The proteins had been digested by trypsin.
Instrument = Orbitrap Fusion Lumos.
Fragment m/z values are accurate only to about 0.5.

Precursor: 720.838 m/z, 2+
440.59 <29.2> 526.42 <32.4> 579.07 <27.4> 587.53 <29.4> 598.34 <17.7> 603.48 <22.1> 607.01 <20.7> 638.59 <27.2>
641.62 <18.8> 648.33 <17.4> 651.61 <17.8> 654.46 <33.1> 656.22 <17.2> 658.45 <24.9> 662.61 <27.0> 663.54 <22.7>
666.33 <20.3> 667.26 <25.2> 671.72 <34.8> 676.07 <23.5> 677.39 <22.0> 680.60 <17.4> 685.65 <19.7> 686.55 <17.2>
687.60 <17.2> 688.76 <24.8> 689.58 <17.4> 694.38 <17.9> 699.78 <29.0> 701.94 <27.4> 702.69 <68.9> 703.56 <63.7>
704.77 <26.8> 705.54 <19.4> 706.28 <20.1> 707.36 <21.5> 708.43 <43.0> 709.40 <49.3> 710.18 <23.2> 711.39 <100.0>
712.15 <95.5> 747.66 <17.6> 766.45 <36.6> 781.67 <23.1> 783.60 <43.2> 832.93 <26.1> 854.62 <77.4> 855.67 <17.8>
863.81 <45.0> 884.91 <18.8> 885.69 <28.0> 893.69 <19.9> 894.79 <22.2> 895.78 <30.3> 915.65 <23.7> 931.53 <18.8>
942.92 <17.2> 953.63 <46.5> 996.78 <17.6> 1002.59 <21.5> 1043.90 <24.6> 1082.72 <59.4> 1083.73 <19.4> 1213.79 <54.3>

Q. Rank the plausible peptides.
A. NLMEVAEQSYEK
Posterior probability: 99%

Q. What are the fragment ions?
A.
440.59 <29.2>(unknown) 526.42 <32.4>(y4) 579.07 <27.4>(unknown) 587.53 <29.4>(b5) 598.34 <17.7>(unknown) 603.48 <22.1>(unknown) 607.01 <20.7>(unknown) 638.59 <27.2>(unknown)
641.62 <18.8>(unknown) 648.33 <17.4>(unknown) 651.61 <17.8>(unknown) 654.46 <33.1>(y5) 656.22 <17.2>(unknown) 658.45 <24.9>(b6) 662.61 <27.0>(unknown) 663.54 <22.7>(unknown)
666.33 <20.3>(unknown) 667.26 <25.2>(unknown) 671.72 <34.8>(unknown) 676.07 <23.5>(unknown) 677.39 <22.0>(unknown) 680.60 <17.4>(unknown) 685.65 <19.7>(unknown) 686.55 <17.2>(unknown)
687.60 <17.2>(unknown) 688.76 <24.8>(unknown) 689.58 <17.4>(unknown) 694.38 <17.9>(unknown) 699.78 <29.0>(unknown) 701.94 <27.4>(unknown) 702.69 <68.9>(unknown) 703.56 <63.7>(unknown)
704.77 <26.8>(unknown) 705.54 <19.4>(unknown) 706.28 <20.1>(unknown) 707.36 <21.5>(unknown) 708.43 <43.0>(unknown) 709.40 <49.3>(unknown) 710.18 <23.2>(unknown) 711.39 <100.0>(unknown)
712.15 <95.5>(unknown) 747.66 <17.6>(unknown) 766.45 <36.6>(unknown) 781.67 <23.1>(unknown) 783.60 <43.2>(y6) 832.93 <26.1>(unknown) 854.62 <77.4>(y7) 855.67 <17.8>(y7 13C)
863.81 <45.0>(unknown) 884.91 <18.8>(unknown) 885.69 <28.0>(unknown) 893.69 <19.9>(unknown) 894.79 <22.2>(unknown) 895.78 <30.3>(unknown) 915.65 <23.7>(b8) 931.53 <18.8>(unknown)
942.92 <17.2>(unknown) 953.63 <46.5>(y8) 996.78 <17.6>(unknown) 1002.59 <21.5>(b9) 1043.90 <24.6>(unknown) 1082.72 <59.4>(y9) 1083.73 <19.4>(y9 13C) 1213.79 <54.3>(y10)

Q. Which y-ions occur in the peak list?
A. y4, y5, y6, y7, y8, y9 and y10.

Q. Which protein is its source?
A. RuBisCO large subunit-binding protein subunit beta, chloroplastic (SELMODRAFT_271545, D8SG19), residues 399 to 410 (shared; other genes: 1).